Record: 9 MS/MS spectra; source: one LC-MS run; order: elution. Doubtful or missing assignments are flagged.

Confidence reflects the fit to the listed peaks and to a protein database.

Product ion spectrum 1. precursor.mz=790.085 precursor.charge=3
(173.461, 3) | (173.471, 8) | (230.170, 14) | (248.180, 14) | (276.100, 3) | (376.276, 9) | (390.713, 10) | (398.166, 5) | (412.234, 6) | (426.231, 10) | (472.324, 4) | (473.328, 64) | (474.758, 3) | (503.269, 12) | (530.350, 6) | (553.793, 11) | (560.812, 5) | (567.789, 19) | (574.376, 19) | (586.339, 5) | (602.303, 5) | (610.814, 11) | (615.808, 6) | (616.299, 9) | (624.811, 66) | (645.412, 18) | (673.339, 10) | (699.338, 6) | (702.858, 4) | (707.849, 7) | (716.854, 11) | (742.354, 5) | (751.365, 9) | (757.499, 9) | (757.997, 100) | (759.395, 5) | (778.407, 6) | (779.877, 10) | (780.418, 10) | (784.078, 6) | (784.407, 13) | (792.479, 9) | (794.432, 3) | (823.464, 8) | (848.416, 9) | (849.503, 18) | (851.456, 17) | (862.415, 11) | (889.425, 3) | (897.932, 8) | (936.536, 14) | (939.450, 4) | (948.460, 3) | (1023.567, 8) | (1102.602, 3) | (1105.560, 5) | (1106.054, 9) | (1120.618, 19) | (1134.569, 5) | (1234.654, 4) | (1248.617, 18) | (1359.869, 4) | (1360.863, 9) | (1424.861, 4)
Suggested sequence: (tmt)-DIQH(cam)APGENPSSGFATPK(tmt) (probable, 90%)
Modified residues: a TMT 6/10/11-plex tag on the N-terminus, carbamidomethylation on H4 and a TMT 6/10/11-plex tag on K18
Residues the ladder does not order: D1-Q3
Peak annotations:
376.276  y1
473.328  y2
574.376  y3
645.412  y4
792.479  y5
849.503  y6
936.536  y7
1023.567  y8
1120.618  y9
560.812  y9(2+)
1234.654  y10
759.395  y13(2+)
586.339  b3
780.418  b4
390.713  b4(2+)
851.456  b5
426.231  b5(2+)
474.758  b6(2+)
503.269  b7(2+)
1134.569  b8
567.789  b8(2+)
1248.617  b9
624.811  b9(2+)
673.339  b10(2+)
716.854  b11(2+)
862.415  b14(2+)
897.932  b15(2+)
948.460  b16(2+)
1102.602  y9-H2O
615.808  b9-H2O(2+)
616.299  b9-NH3(2+)
707.849  b11-H2O(2+)
751.365  b12-H2O(2+)
779.877  b13-H2O(2+)
889.425  b15-NH3(2+)
939.450  b16-H2O(2+)
823.464  a5
784.078  precursor-H2O(3+)
784.407  precursor-NH3(3+)
398.166  int(PGEN)
230.170  cleaved tag

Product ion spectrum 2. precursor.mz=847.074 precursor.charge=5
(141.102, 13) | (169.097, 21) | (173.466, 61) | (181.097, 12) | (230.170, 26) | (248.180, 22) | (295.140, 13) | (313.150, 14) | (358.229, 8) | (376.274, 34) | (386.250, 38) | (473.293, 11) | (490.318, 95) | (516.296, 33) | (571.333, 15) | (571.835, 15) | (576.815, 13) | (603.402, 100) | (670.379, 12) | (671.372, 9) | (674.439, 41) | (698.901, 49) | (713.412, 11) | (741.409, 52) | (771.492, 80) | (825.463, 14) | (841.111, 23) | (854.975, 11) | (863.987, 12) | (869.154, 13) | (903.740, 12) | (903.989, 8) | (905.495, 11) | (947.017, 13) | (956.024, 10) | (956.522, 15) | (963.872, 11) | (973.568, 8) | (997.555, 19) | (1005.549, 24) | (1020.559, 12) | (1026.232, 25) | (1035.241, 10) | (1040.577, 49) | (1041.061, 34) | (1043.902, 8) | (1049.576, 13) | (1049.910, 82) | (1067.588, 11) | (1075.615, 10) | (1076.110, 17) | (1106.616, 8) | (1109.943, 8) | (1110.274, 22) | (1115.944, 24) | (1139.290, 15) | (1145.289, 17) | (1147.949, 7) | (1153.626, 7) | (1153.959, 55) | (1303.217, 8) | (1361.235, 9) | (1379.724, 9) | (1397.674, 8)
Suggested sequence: (tmt)-QSAPGAPGSGK(tmt)PSQTTVAPIGTRPSVTSAPTNPALNK(tmt) as its M+1 isotope (probable, 90%) or (tmt)-QSAPGAPGSGK(tmt)PSQTTVAPIGTRPSVTSAPTN(deam)PALNK(tmt) (outside chance, 10%)
Modified residues: a TMT 6/10/11-plex tag on the N-terminus, a TMT 6/10/11-plex tag on K11 and a TMT 6/10/11-plex tag on K37
Residues the ladder does not order: S2-A3, P4-G5, P7-K11, P12-Q14, P19-R23, P24-S28, P30-T31
Peak annotations, taking the likeliest candidate:
376.274  y1
490.318  y2
603.402  y3
674.439  y4
771.492  y5
386.250  y5(2+)
1075.615  y19(2+)
358.229  b1
516.296  b3
670.379  b5
741.409  b6
698.901  b11(2+)
854.975  b14(2+)
905.495  b15(2+)
956.024  b16(2+)
1005.549  b17(2+)
1303.217  b23(2+)
869.154  b23(3+)
1026.232  b28(3+)
1049.910  b29(3+)
1115.944  b31(3+)
1153.959  b32(3+)
473.293  y2-NH3
947.017  b16-H2O(2+)
713.412  a6
141.102  int(AP-CO)
169.097  int(AP)
295.140  int(PSQ-H2O)
313.150  int(PSQ)
230.170  cleaved tag
956.522  b16(2+) isotope
1076.110  y19(2+) isotope

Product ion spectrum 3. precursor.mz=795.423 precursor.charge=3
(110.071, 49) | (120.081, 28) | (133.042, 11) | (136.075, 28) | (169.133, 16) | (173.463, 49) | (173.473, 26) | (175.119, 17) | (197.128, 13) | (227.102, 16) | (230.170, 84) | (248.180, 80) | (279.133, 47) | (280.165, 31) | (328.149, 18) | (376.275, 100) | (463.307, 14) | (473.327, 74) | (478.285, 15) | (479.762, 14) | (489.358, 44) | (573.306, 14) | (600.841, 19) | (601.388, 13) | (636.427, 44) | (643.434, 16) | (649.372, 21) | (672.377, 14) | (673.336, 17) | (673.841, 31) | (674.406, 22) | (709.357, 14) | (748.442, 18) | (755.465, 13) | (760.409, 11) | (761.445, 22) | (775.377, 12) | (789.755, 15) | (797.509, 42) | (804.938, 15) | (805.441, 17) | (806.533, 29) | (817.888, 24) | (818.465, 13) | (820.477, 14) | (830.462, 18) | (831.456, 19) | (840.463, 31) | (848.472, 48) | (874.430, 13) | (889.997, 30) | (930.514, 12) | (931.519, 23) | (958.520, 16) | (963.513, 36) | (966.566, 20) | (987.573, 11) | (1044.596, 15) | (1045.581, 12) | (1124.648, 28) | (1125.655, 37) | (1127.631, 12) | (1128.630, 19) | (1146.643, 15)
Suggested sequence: (tmt)-RDETGAVLC(cam)N(deam)AC(cam)GLFLK(tmt) as its M+1 isotope (favoured, 75%) or something else (outside chance, 25%)
Peak annotations:
376.275  y1
489.358  y2
636.427  y3
806.533  y5
966.566  y6
958.520  b7
479.762  b7(2+)
673.841  b10(2+)
709.357  b11(2+)
817.888  b13(2+)
874.430  b14(2+)
120.081  Imm-F
133.042  Imm-C(cam)
230.170  cleaved tag

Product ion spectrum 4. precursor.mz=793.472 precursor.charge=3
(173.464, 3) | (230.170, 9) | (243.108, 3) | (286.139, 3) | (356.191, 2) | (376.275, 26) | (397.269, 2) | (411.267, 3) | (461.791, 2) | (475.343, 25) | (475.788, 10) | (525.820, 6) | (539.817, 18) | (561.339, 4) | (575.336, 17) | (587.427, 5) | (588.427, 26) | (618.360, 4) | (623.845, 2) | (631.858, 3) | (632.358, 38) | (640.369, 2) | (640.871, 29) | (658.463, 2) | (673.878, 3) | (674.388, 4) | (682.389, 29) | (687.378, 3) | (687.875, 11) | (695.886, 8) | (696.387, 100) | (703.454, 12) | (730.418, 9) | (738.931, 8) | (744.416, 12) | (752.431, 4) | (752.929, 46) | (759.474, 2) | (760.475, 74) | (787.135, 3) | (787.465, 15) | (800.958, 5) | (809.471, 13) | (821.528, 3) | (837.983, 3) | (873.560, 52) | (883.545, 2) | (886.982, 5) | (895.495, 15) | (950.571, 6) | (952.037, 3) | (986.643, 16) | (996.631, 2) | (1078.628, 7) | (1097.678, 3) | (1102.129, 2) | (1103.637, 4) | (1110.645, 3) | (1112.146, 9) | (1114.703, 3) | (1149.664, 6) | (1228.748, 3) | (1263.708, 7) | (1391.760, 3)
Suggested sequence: (tmt)-K(tmt)AYEQANQLLGDIVK(tmt) as its M+1 isotope (secure, 99%)
Modified residues: a TMT 6/10/11-plex tag on the N-terminus, a TMT 6/10/11-plex tag on K1 and a TMT 6/10/11-plex tag on K15
Residues the ladder does not order: none
Peak annotations:
376.275  y1
475.343  y2
588.427  y3
703.454  y4
760.475  y5
873.560  y6
986.643  y7
1114.703  y8
1228.748  y9
587.427  b1
658.463  b2
821.528  b3
411.267  b3(2+)
950.571  b4
475.788  b4(2+)
1078.628  b5
539.817  b5(2+)
1149.664  b6
575.336  b6(2+)
1263.708  b7
632.358  b7(2+)
1391.760  b8
696.387  b8(2+)
752.929  b9(2+)
809.471  b10(2+)
837.983  b11(2+)
895.495  b12(2+)
952.037  b13(2+)
1097.678  y8-NH3
623.845  b7-NH3(2+)
687.378  b8-H2O(2+)
687.875  b8-NH3(2+)
744.416  b9-NH3(2+)
800.958  b10-NH3(2+)
886.982  b12-NH3(2+)
787.135  precursor-H2O(3+)
787.465  precursor-NH3(3+)
243.108  int(NQ)
286.139  int(LGD)
356.191  int(NQL)
230.170  cleaved tag

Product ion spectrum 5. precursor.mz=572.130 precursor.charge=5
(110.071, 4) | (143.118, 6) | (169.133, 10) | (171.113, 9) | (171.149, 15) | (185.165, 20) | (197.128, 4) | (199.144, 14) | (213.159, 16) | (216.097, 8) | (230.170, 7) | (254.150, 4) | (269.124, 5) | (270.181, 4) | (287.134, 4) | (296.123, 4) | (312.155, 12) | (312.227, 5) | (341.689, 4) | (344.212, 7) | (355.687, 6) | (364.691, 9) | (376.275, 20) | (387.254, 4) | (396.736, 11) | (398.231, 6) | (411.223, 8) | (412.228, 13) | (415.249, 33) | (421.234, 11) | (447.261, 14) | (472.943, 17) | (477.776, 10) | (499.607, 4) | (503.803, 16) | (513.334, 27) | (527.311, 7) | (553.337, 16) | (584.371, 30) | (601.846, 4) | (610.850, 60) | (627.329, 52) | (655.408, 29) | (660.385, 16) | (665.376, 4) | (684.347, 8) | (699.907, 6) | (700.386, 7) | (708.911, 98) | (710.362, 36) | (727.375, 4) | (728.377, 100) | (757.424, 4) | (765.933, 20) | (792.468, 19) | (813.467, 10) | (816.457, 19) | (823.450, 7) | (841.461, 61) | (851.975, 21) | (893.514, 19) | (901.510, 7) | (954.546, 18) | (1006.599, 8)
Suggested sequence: (tmt)-NAPDTILVVATNPVDVLTHAAHK(tmt) as its M+2 isotope (secure, 99%)
Modified residues: a TMT 6/10/11-plex tag on the N-terminus and a TMT 6/10/11-plex tag on K23
Residues the ladder does not order: P3-D4
Peak annotations:
376.275  y1
513.334  y2
584.371  y3
655.408  y4
792.468  y5
396.736  y5(2+)
893.514  y6
447.261  y6(2+)
1006.599  y7
503.803  y7(2+)
553.337  y8(2+)
610.850  y9(2+)
660.385  y10(2+)
708.911  y11(2+)
472.943  y11(3+)
765.933  y12(2+)
816.457  y13(2+)
851.975  y14(2+)
901.510  y15(2+)
344.212  b1
415.249  b2
627.329  b4
728.377  b5
841.461  b6
954.546  b7
601.846  y9-H2O(2+)
699.907  y11-H2O(2+)
757.424  y12-NH3(2+)
710.362  b5-H2O
823.450  b6-H2O
387.254  a2
700.386  a5
813.467  a6
143.118  int(VA-CO)
169.133  int(PV-CO)
171.113  int(VA)
171.149  int(VV-CO)
185.165  int(LV-CO)
197.128  int(PV)
199.144  int(VV)
213.159  int(LV)
216.097  int(TN)
269.124  int(ATN-H2O)
270.181  int(VVA)
287.134  int(ATN)
312.155  int(PVD)
312.227  int(LVV)
411.223  int(PVDV)
110.071  Imm-H
230.170  cleaved tag

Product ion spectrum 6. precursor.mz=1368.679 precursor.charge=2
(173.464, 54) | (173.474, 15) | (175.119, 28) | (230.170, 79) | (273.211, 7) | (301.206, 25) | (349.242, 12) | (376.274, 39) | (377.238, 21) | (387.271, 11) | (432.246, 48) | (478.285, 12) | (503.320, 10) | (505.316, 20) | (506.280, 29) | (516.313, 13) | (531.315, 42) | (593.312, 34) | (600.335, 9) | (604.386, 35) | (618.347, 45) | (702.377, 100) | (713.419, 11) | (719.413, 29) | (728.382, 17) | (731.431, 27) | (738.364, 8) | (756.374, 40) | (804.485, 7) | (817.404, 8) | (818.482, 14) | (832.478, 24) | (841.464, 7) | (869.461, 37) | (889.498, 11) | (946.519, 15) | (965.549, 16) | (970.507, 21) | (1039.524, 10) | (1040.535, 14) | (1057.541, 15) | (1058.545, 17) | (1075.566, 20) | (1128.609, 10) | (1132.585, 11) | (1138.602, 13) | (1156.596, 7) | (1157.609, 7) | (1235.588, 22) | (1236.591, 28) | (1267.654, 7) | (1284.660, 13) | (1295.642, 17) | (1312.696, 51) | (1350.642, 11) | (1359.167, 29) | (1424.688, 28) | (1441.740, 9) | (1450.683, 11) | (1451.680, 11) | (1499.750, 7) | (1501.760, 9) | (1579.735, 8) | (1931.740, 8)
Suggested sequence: (tmt)-FESYLTSVQTNPSSFDGEELVR as its M+2 isotope (secure, 99%)
Modified residues: a TMT 6/10/11-plex tag on the N-terminus
Residues the ladder does not order: T10-N11, P12-F15, G17-E18, L20-V21
Peak annotations:
175.119  y1
387.271  y3
516.313  y4
702.377  y6
817.404  y7
1235.588  y11
1450.683  y13
377.238  b1
506.280  b2
593.312  b3
756.374  b4
869.461  b5
970.507  b6
1057.541  b7
1156.596  b8
1284.660  b9
1499.750  b11
738.364  b4-H2O
1039.524  b7-H2O
1138.602  b8-H2O
349.242  a1
478.285  a2
728.382  a4
841.464  a5
1128.609  a8
1359.167  precursor-NH3(2+)
230.170  cleaved tag
1040.535  b7-H2O isotope
1058.545  b7 isotope
1157.609  b8 isotope
1236.591  y11 isotope
1451.680  y13 isotope

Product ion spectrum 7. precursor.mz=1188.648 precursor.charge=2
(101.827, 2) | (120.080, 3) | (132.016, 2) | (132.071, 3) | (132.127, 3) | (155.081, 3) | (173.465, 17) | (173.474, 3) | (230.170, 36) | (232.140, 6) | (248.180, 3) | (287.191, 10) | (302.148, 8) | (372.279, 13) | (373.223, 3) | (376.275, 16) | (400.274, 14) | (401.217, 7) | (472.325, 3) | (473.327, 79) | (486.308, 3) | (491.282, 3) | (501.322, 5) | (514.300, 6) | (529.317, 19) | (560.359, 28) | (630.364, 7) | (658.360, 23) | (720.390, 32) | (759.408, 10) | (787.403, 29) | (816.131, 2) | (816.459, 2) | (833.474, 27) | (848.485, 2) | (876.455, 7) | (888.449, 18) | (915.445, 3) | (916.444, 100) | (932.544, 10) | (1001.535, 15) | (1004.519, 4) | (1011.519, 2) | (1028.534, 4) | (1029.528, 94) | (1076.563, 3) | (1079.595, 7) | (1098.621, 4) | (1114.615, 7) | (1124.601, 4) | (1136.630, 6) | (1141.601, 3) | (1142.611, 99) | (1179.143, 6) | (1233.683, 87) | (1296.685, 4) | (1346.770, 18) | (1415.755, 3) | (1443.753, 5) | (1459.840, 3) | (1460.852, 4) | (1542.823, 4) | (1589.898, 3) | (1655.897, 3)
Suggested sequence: (tmt)-GIEEEEILPGFVLC(cam)SPK(tmt) as its M+1 isotope (secure, 99%)
Modified residues: a TMT 6/10/11-plex tag on the N-terminus, carbamidomethylation on C14 and a TMT 6/10/11-plex tag on K17
Residues the ladder does not order: none
Peak annotations:
376.275  y1
473.327  y2
560.359  y3
720.390  y4
833.474  y5
932.544  y6
1136.630  y8
1233.683  y9
1346.770  y10
1459.840  y11
287.191  b1
400.274  b2
529.317  b3
658.360  b4
787.403  b5
916.444  b6
1029.528  b7
1142.611  b8
1296.685  b10
1443.753  b11
1542.823  b12
1655.897  b13
1011.519  b7-H2O
1124.601  b8-H2O
372.279  a2
501.322  a3
630.364  a4
759.408  a5
888.449  a6
1001.535  a7
1114.615  a8
1415.755  a11
1179.143  precursor-H2O(2+)
155.081  int(PG)
302.148  int(PGF)
401.217  int(PGFV)
514.300  int(PGFVL)
120.080  Imm-F
230.170  cleaved tag
1460.852  y11 isotope

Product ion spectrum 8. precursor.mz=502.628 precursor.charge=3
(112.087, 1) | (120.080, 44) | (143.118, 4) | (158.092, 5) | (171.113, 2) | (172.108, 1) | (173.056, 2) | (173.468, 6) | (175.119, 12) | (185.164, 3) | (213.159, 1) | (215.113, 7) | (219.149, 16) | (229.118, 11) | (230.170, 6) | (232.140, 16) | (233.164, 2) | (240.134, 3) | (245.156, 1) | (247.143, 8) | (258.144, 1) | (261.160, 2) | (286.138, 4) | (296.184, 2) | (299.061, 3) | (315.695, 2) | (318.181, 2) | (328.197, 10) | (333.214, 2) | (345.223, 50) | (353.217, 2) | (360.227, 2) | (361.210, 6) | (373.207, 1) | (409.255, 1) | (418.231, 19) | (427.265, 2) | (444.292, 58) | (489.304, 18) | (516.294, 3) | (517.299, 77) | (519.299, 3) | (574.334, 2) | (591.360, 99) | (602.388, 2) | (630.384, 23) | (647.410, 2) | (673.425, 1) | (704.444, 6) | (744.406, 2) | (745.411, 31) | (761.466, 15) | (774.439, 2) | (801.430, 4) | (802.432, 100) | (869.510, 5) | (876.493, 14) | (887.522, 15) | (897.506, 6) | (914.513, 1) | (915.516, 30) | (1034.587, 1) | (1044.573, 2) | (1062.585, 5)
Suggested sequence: (tmt)-MGVLN(deam)GLFVLGR (secure, 99%)
Modified residues: a TMT 6/10/11-plex tag on the N-terminus and deamidation on N5
Residues the ladder does not order: none
Peak annotations:
175.119  y1
232.140  y2
345.223  y3
444.292  y4
591.360  y5
296.184  y5(2+)
704.444  y6
761.466  y7
876.493  y8
361.210  b1
418.231  b2
517.299  b3
630.384  b4
745.411  b5
802.432  b6
915.516  b7
1062.585  b8
158.092  y1-NH3
215.113  y2-NH3
328.197  y3-NH3
427.265  y4-NH3
574.334  y5-NH3
897.506  b7-H2O
1044.573  b8-H2O
333.214  a1
489.304  a3
602.388  a4
774.439  a6
887.522  a7
1034.587  a8
143.118  int(GL-CO)
171.113  int(GL)
173.056  int(N(deam)G)
185.164  int(VL-CO)
213.159  int(VL)
219.149  int(FV-CO)
229.118  int(LN(deam))
233.164  int(LF-CO)
247.143  int(FV)
261.160  int(LF)
286.138  int(LN(deam)G)
318.181  int(GLF)
360.227  int(LFV)
112.087  Imm-R-NH3
120.080  Imm-F
230.170  cleaved tag

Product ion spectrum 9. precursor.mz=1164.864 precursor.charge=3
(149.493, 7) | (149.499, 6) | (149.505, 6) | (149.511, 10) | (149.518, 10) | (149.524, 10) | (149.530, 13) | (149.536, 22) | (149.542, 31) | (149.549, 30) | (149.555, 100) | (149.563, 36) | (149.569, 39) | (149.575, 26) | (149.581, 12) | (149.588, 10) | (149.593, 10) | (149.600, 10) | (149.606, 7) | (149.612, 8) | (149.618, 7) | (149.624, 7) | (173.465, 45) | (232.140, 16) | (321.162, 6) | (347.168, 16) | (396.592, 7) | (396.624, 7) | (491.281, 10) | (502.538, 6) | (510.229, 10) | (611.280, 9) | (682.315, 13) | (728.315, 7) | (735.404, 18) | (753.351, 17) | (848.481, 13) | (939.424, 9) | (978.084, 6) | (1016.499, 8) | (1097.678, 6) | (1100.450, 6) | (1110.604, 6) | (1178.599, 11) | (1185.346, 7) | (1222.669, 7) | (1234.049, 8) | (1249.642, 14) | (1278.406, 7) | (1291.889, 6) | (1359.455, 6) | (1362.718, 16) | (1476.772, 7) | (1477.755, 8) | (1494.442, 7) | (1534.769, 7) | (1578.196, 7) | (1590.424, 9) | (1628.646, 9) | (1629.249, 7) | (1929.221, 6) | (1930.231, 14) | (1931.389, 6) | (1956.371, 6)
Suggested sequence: (tmt)-NFPFIGGSEAIGGWNSPNC(cam)GTC(cam)WAATYN(deam)GR as its M+1 isotope (probable, 90%)
Modified residues: a TMT 6/10/11-plex tag on the N-terminus, carbamidomethylation on C19, carbamidomethylation on C22 and deamidation on N28
Residues the ladder does not order: N1-F2, P3-F4, G6-E9, W14-S16, P17-C22, G29-R30
Peak annotations:
232.140  y2
347.168  y3
510.229  y4
611.280  y5
682.315  y6
753.351  y7
939.424  y8
1628.646  y14
491.281  b2
735.404  b4
848.481  b5
1178.599  b9
1249.642  b10
1362.718  b11
1476.772  b13

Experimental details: The sample was prepared from Thermochaetoides thermophila. Recorded for this sample: strain: CGMCC 3.17990; material: mycelium; medium: CCM medium; time: 3 days growth; temperature: 30, 50 and 55 °C mixed in one TMT set; fraction: 15. Digestion of the proteins employed trypsin. The measurements used Q Exactive Plus as the mass spectrometer and HCD for fragmentation.